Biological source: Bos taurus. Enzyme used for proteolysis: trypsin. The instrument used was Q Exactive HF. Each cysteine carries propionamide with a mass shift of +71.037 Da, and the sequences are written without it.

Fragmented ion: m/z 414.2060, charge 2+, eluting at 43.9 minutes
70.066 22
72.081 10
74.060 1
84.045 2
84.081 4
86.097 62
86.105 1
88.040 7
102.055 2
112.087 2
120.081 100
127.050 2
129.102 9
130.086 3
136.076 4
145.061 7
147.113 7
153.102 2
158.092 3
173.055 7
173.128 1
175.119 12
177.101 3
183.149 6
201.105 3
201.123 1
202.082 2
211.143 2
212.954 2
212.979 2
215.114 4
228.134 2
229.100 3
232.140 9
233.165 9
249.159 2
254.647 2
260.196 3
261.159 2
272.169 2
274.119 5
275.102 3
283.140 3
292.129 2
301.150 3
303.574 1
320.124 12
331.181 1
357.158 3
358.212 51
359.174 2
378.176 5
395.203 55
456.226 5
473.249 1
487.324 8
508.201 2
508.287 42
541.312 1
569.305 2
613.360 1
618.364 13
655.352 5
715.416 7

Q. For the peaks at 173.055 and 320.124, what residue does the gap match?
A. Subtraction gives 147.069, which matches the residue mass of phenylalanine (F) (147.068).

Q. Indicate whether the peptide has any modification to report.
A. No, none.

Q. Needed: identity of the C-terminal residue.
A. The residue is arginine (R).

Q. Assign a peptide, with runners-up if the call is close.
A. DGFIYGR
Estimated probability: 0.99

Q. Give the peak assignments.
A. L/I immonium 86.10, a1 88.04, R-NH3 immonium 112.09, F immonium 120.08, Y immonium 136.08, a2 145.06, y1-NH3 158.09, b2 173.06, y1 175.12, y2-NH3 215.11, y2 232.14, int. FI-CO 233.17, y4 2+ 254.65, int. FI 261.16, a3 292.13, b3 320.12, y3-NH3 378.18, y3 395.20, y4 508.29, y5 655.35

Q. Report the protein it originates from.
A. N-fatty-acyl-amino acid synthase/hydrolase PM20D1 (PM20D1, Q2T9M7), residues 147 to 153.

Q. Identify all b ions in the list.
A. b2 and b3.

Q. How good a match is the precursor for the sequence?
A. A theoretical m/z of 414.2060 puts the error at +0.1 ppm.

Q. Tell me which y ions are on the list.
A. y1, y2, y3, y4 and y5.